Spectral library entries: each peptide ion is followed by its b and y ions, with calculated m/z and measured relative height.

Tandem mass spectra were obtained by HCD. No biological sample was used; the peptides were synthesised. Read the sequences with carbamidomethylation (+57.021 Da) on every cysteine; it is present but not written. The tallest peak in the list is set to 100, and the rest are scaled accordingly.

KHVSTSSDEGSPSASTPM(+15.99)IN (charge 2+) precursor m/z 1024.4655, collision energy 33
1558.698,3 <b16>
1457.650,2 <b15>
1370.618,6 <b14>
1299.581,2 <b13>
1115.496,17 <b11>
1077.488,1 <y11>
1028.464,4 <b10>
971.443,6 <b9>
958.439,1 <b19++>
933.435,6 <y9>
901.897,4 <b18++>
842.400,8 <b8>
828.379,2 <b17++>
779.853,2 <b16++>
749.350,1 <y7>
729.329,2 <b15++>
727.373,2 <b7>
685.813,3 <b14++>
678.313,1 <y6>
650.294,2 <b13++>
640.341,4 <b6>
606.778,1 <b12++>
591.281,8 <y5>
558.252,1 <b11++>
553.309,3 <b5>
490.233,100 <y4>
452.262,3 <b4>
393.180,7 <y3>
365.230,8 <b3>
266.161,5 <b2>
246.145,7 <y2>
133.061,3 <y1>

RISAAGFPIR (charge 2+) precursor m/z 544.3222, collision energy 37
931.536,42 <y9>
913.525,20 <b9>
818.452,62 <y8>
800.441,9 <b8>
731.420,13 <y7>
703.389,96 <b7>
660.383,14 <y6>
589.346,10 <y5>
556.320,39 <b6>
532.324,3 <y4>
499.299,5 <b5>
428.262,3 <b4>
400.724,3 <b8++>
385.256,13 <y3>
357.224,2 <b3>
352.198,4 <b7++>
288.203,2 <y2>
270.192,3 <b2>
175.119,100 <y1>

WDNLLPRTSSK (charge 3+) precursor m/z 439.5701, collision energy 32
901.547,5 <y8>
788.462,25 <y7>
675.378,100 <y6>
565.812,15 <y10++>
508.298,5 <y9++>
451.277,5 <y8++>
422.225,3 <y4>
394.735,12 <y7++>
338.193,22 <y6++>
147.113,16 <y1>

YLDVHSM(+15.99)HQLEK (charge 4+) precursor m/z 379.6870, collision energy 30
1025.483,5 <y8>
888.424,26 <y7>
801.392,5 <y6>
654.357,31 <y5>
620.793,53 <b10++>
620.293,77 <y10++>
562.779,31 <y9++>
517.298,33 <y4>
513.245,100 <y8++>
451.559,30 <y11+++>
444.716,31 <y7++>
414.197,15 <b10+++>
413.864,25 <y10+++>
392.182,7 <b3>
389.239,42 <y3>
375.522,24 <y9+++>
342.499,36 <y8+++>
327.682,16 <y5++>
277.155,15 <b2>
276.155,40 <y2>
147.113,95 <y1>

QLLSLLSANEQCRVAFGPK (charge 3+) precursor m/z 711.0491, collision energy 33
1463.706,12 <y13>
1305.637,5 <y11>
1062.551,6 <y9>
945.499,75 <y17++>
934.493,5 <y8>
888.957,97 <y16++>
845.441,32 <y15++>
788.899,94 <y14++>
732.357,100 <y13++>
688.841,22 <y12++>
653.322,8 <y11++>
519.293,12 <y5>
448.255,21 <y4>
355.234,15 <b3>
301.187,37 <y3>
244.166,32 <y2>
242.150,33 <b2>
147.113,15 <y1>

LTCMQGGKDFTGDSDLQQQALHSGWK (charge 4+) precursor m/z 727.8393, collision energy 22
959.458,6 <y17++>
932.422,37 <y25+++>
898.739,100 <y24+++>
885.924,32 <y16++>
876.407,9 <b8>
845.396,36 <y23+++>
835.400,48 <y15++>
806.889,10 <y14++>
801.716,24 <y22+++>
759.029,25 <y21+++>
749.376,10 <y13++>
740.022,6 <y20+++>
705.860,7 <y12++>
648.346,6 <y11++>
634.269,4 <b5>
620.278,12 <b11++>
614.305,4 <y5>
591.804,6 <y10++>
590.952,5 <y16+++>
569.755,9 <b10++>
506.210,4 <b4>
496.220,4 <b9++>
477.246,5 <y4>
375.170,12 <b3>
215.139,44 <b2>
147.113,3 <y1>

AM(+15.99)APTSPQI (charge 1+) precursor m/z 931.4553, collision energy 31
860.418,1 <y8>
800.361,4 <b8>
713.383,23 <y7>
672.302,1 <b7>
642.346,47 <y6>
575.249,19 <b6>
545.293,1 <y5>
488.217,3 <b5>
444.245,22 <y4>
387.170,3 <b4>
357.213,100 <y3>
290.117,26 <b3>
260.160,7 <y2>
219.080,17 <b2>

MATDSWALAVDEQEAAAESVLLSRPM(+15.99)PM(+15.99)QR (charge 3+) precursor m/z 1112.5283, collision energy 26
1517.204,3 <b28++>
1459.213,5 <y26++>
1415.697,16 <y25++>
1322.657,61 <y24++>
1287.139,64 <y23++>
1230.597,100 <y22++>
1195.078,67 <y21++>
1145.544,68 <y20++>
1088.030,14 <y19++>
1046.498,7 <b10>
1023.509,9 <y18++>
959.480,7 <y17++>
947.429,12 <b9>
894.958,8 <y16++>
876.392,12 <b8>
823.921,4 <y14++>
763.308,16 <b7>
723.881,2 <y12++>
692.271,10 <b6>
574.289,2 <y9++>
506.192,7 <b5>
419.159,8 <b4>
304.133,5 <b3>
203.085,6 <b2>
175.119,3 <y1>

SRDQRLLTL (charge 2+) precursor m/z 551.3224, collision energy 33
858.504,28 <y7>
743.477,70 <y6>
643.327,2 <b5>
615.419,6 <y5>
507.806,5 <y8++>
487.226,4 <b4>
485.775,28 <b8++>
435.251,25 <b7++>
378.709,15 <b6++>
359.167,100 <b3>
346.234,2 <y3>
322.167,36 <b5++>
244.140,14 <b2>
233.150,55 <y2>
132.102,14 <y1>

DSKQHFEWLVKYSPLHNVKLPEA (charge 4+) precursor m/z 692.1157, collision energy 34
1270.621,5 <b10>
1171.553,5 <b9>
1058.469,4 <b8>
998.507,2 <b16++>
929.978,8 <b15++>
907.500,6 <y8>
873.436,3 <b14++>
872.390,7 <b7>
854.493,3 <y15++>
817.438,8 <b20+++>
812.434,6 <y20+++>
797.951,7 <y14++>
781.394,3 <b12++>
779.743,3 <b19+++>
770.441,10 <y7>
769.748,5 <y19+++>
748.417,10 <y13++>
743.347,4 <b6>
737.044,5 <b18+++>
724.061,3 <y18+++>
704.022,9 <b17+++>
699.862,3 <b11++>
684.370,9 <y12++>
666.007,7 <b16+++>
656.398,5 <y6>
635.814,6 <b10++>
632.024,3 <y16+++>
602.838,3 <y11++>
596.279,11 <b5>
586.280,17 <b9++>
582.626,3 <b14+++>
569.998,2 <y15+++>
559.322,8 <y10++>
557.329,8 <y5>
550.275,3 <b13+++>
529.738,16 <b8++>
499.280,3 <y13+++>
459.220,8 <b4>
454.253,18 <y8++>
436.698,10 <b7++>
429.234,13 <y4>
372.177,4 <b6++>
331.161,5 <b3>
316.150,100 <y3>
298.643,3 <b5++>
219.098,5 <y2>
203.066,5 <b2>